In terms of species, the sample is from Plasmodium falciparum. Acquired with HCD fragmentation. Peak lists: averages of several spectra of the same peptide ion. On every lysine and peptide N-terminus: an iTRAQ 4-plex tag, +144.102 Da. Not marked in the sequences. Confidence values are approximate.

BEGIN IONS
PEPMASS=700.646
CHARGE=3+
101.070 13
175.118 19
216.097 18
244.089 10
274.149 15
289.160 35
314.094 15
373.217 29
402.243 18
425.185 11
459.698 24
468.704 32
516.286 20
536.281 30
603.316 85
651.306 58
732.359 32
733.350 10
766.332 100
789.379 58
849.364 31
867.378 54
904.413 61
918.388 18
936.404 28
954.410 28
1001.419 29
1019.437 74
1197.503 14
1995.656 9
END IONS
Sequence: EVYDDTSQDNGESNINR 99%
PTMs: only the fixed ones; Elemental formula: C81[13C]3H130N25[15N]O37; Residues the ladder does not order: Q8-D9
Labelled peaks:
y1	175.12
y2	289.16
y3	402.24
y4	516.29
y5	603.32
y6	732.36
y7	789.38
b1	274.15
b2	373.22
b3	536.28
b4	651.31
b5	766.33
b6	867.38
b7	954.41
b9	1197.50
y9-NH3	1001.42
b6-H2O	849.36
b7-H2O	936.40
int(SQ)	216.10
int(QD)	244.09
imm Q	101.07
y6 13C	733.35